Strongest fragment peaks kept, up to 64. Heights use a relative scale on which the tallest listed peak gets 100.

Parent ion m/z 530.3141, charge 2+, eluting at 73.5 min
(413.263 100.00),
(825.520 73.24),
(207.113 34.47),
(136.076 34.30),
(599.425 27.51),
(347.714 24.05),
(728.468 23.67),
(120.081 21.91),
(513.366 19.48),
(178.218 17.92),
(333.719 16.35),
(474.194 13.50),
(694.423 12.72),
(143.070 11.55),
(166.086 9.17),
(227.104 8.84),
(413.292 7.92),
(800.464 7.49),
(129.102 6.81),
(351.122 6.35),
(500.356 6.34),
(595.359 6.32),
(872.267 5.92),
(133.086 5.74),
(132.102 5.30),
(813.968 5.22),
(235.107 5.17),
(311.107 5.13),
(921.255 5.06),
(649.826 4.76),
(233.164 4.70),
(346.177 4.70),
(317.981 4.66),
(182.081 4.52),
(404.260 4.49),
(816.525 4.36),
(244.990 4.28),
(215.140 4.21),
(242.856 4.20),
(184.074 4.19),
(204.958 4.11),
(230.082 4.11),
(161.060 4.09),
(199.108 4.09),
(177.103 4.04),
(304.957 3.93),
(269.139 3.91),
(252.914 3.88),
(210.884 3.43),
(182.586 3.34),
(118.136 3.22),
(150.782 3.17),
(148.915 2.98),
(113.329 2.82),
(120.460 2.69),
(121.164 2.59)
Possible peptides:
1) AYPEVRIVL - 0.99
Theoretical neutral mass: 1058.6124 Da | Backbone bonds with an ion: 5 of 8 | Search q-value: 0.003 | From protein: ATP-dependent RNA helicase A (DHX9, Q08211) | Species: Homo sapiens
Peaks accounted for: 132.102 (y1+) | 136.076 (immonium Y) | 199.108 (internal-PE-CO) | 207.113 (a2+) | 227.104 (internal-PE) | 235.107 (b2+) | 404.260 (y7-H2O++) | 413.263 (y7++) | 500.356 (y4+) | 595.359 (internal-PEVRI) | 599.425 (y5+) | 694.423 (internal-PEVRIV) | 728.468 (y6+) | 825.520 (y7+)

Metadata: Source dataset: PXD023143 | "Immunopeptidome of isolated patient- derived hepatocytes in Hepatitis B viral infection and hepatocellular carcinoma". The analysed material came from Homo sapiens. Recorded for this sample: extract: HLA-I bound peptides (immunoprecipitation). The peptides were not produced by a protease digestion step. MS2 spectra: HCD, acquired on Orbitrap Fusion Lumos.